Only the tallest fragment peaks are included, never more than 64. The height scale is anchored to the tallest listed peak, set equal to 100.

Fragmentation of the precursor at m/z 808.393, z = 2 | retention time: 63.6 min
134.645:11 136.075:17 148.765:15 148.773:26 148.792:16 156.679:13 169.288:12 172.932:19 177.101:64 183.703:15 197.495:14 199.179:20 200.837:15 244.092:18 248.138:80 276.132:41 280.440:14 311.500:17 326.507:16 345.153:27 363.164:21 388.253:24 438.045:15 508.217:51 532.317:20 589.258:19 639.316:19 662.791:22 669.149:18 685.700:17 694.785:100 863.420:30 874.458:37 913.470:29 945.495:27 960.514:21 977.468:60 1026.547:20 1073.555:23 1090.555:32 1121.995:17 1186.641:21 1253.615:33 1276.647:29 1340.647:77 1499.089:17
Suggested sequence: (+57.02)-FASYINNDM(+15.99)VLQK, 0.70 or another sequence or form, 0.30
Observed mass: 1614.771 Da
Interpreted peaks: 136.075 is Y immonium | 177.101 is a1 | 248.138 is a2 | 276.132 is b2 | 345.153 is b3-H2O | 363.164 is b3 | 388.253 is y3 | 508.217 is b4-H2O | 639.316 is b5 | 863.420 is y7 | 913.470 is y8-CH4SO | 977.468 is y8 | 1026.547 is y9-CH4SO | 1090.555 is y9 | 1253.615 is y10 | 1276.647 is y11-CH4SO | 1340.647 is y11

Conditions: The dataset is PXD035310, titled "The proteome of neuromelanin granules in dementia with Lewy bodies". The sample analysed here came from Homo sapiens. The proteins had been digested by trypsin. The spectra come from Orbitrap Fusion Lumos, and fragmentation was by HCD.